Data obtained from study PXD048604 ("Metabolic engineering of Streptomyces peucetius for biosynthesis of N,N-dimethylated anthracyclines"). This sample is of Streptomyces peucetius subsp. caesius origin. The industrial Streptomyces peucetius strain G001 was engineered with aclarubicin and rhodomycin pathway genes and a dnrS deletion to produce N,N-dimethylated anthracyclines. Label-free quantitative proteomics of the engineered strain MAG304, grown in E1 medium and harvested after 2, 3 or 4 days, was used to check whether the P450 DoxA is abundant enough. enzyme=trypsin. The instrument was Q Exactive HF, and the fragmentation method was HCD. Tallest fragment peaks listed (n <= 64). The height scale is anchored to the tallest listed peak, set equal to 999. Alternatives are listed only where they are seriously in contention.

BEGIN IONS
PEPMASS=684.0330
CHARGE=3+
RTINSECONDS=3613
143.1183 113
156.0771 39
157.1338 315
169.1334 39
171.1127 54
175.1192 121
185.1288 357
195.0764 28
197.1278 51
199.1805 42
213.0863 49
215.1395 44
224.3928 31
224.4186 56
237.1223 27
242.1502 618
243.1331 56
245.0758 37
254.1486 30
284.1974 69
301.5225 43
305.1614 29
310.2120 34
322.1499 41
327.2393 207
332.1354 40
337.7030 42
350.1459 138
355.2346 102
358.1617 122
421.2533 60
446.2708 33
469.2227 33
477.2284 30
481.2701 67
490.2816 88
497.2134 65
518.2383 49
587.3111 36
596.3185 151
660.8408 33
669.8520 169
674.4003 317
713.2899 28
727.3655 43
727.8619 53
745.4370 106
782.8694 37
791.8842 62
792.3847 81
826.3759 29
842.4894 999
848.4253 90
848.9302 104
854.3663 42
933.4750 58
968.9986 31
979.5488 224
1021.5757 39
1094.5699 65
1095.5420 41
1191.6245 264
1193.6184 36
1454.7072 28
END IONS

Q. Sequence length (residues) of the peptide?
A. Residues: 19.

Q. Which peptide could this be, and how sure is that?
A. IAGLLEDFPDHPAPGVVFR (high, 99%)

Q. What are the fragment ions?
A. 143.12 int. GL-28, 157.13 a2, 171.11 int. GL, 175.12 y1, 185.13 b2, 213.09 int. PD, 215.14 int. LE-28, 242.15 b3, 243.13 int. LE, 245.08 int. ED, 254.15 int. PGV, 284.20 int. GLL, 305.16 y2-17, 327.24 a4, 337.70 y6^2, 350.15 int. PDH, 355.23 b4, 358.16 int. LED, 421.25 y3, 490.28 y9^2, 497.21 int. FPDH, 518.24 int. PDHPA, 587.31 y11-18^2, 596.32 y11^2, 660.84 y12-18^2, 669.85 y12^2, 674.40 y6, 727.37 y13^2, 727.86 y13^2 isotope, 745.44 y7, 791.88 y14^2, 792.38 y14^2 isotope, 842.49 y8, 848.43 y15^2, 848.93 y15^2 isotope, 933.48 y17^2, 969.00 y18^2, 979.55 y9, 1094.57 y10, 1191.62 y11